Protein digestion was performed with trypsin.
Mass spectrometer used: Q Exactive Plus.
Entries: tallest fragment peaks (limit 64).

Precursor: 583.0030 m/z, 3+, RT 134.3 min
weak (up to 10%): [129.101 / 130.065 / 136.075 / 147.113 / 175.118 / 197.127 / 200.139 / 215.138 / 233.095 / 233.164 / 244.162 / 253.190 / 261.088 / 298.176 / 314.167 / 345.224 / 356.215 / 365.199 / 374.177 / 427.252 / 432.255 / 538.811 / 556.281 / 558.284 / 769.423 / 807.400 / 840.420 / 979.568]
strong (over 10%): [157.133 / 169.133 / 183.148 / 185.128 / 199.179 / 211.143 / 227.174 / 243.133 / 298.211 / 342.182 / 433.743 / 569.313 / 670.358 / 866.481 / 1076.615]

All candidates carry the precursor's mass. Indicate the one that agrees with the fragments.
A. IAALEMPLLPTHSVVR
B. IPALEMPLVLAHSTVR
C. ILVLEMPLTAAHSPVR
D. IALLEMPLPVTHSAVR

Answer: D
Matched b and y ions per candidate: 2 for A, 3 for B, 2 for C and 13 for D.

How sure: firm, 99%
Annotation:
m/z 175.118: y1 +R
m/z 345.224: y3 +AV
m/z 432.255: y4 +S
m/z 569.313: y5 +H
m/z 670.358: y6 +T
m/z 769.423: y7 +V
m/z 866.481: y8 +P
m/z 433.743: y8^2
m/z 979.568: y9 +L
m/z 1076.615: y10 +P
m/z 538.811: y10^2
m/z 185.128: b2 +IA
m/z 298.211: b3 +L
m/z 157.133: a2
m/z 169.133: PV-CO internal
m/z 183.148: PL-CO internal
m/z 197.127: PV internal
m/z 199.179: LL-CO internal
m/z 211.143: PL internal
m/z 215.138: LE-CO internal
m/z 227.174: LL internal
m/z 233.095: EM-CO internal
m/z 243.133: LE internal
m/z 261.088: EM internal
m/z 298.176: PVT internal
m/z 342.182: MPL internal
m/z 356.215: LLE internal
m/z 427.252: ALLE internal